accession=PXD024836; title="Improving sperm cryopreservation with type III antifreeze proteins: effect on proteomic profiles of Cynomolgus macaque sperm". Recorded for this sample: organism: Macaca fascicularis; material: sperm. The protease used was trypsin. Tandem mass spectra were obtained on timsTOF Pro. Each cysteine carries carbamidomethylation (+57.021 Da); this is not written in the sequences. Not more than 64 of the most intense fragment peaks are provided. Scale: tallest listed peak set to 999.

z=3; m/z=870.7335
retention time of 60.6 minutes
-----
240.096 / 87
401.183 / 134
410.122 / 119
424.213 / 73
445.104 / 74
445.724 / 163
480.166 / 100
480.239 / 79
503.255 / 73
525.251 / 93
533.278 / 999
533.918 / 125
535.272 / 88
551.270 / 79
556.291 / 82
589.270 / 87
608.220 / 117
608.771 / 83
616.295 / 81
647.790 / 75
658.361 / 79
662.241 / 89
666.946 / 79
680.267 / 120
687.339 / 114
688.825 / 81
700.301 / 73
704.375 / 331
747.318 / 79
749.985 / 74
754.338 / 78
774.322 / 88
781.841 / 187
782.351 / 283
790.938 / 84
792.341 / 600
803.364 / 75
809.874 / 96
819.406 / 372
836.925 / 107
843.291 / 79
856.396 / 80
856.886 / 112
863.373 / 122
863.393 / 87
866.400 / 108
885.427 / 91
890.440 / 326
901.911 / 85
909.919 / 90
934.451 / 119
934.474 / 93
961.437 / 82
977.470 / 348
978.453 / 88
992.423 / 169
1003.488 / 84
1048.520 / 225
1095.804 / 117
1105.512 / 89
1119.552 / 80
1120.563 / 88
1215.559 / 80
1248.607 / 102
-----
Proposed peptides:
  YSNDGAALAELEEQAASADK(carb)PNFR (0.90)
Modified residues: carbamylation on K20 | Molecular formula: C110H168N32O42 | Error: -7.9 ppm | Intensity explained: 55% | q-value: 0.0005 | Measured neutral mass: 2609.179 Da | Order taken from the database: Y1-D4, G5-A6, A7-L8, E13-Q14, P21-R24
Labelled peaks:
533.278 y4+
704.375 y5+ +K(carb)
819.406 y6+ +D
890.440 y7+ +A
445.724 y7++
977.470 y8+ +S
1048.520 y9+ +A
1119.552 y10+ +A
688.825 y12++ +EQ
809.874 y14++ +LE
909.919 y16++ +AE
480.166 b4+
608.220 b6+ +GA
792.341 b8+ +AL
863.393 b9+ +A
992.423 b10+ +E
1105.512 b11+ +L
687.339 y5-NH3+
480.239 y8-H2O++
551.270 y10-H2O++
1215.559 y23-NH3++
662.241 b7-NH3+
774.322 b8-H2O+
1120.563 y10+ isotope